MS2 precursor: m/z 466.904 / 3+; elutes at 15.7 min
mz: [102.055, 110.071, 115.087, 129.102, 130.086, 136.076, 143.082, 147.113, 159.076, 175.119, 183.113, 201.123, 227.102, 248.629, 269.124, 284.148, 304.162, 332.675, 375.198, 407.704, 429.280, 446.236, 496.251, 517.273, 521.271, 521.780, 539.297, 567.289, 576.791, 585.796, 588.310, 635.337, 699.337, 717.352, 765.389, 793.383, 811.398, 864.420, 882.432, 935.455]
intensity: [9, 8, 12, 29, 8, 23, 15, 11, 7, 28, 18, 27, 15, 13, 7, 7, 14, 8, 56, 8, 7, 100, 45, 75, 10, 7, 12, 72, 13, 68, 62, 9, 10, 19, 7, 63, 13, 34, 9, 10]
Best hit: EVERAPEAAAAER
P(correct): 99%
Formula: C57H95N19O22
Monoisotopic mass: 1397.6899 Da
Intensity explained: 86%
Cleavages seen: 11 of 12
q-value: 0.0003
Measured neutral mass: 1397.690 Da
Specificity: one end was not made by the enzyme
Peak assignments:
* 102.055 = a1
* 115.087 = internal AA-CO
* 143.082 = internal AA
* 175.119 = y1
* 201.123 = a2
* 227.102 = internal PE
* 248.629 = b4-H2O(2+)
* 284.148 = b5-H2O(2+)
* 304.162 = y2
* 332.675 = b6-H2O(2+)
* 375.198 = y3
* 407.704 = y8(2+)
* 446.236 = y4
* 496.251 = b4-H2O
* 517.273 = y5
* 521.271 = y10(2+)
* 521.780 = y10(2+)+i
* 567.289 = b5-H2O
* 576.791 = y11-H2O(2+)
* 585.796 = y11(2+)
* 588.310 = y6
* 635.337 = y12(2+)
* 699.337 = y7-H2O
* 717.352 = y7
* 793.383 = b7-H2O
* 811.398 = b7
* 864.420 = b8-H2O
* 882.432 = b8
* 935.455 = b9-H2O

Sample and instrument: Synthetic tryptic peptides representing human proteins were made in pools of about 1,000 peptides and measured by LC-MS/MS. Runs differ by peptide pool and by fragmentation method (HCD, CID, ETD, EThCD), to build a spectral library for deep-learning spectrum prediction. Sample details: run type: standard; material: synthetic tryptic peptide pool. Acquisition details: instrument Orbitrap Fusion ETD, fragmentation HCD. Source: synthetic peptides.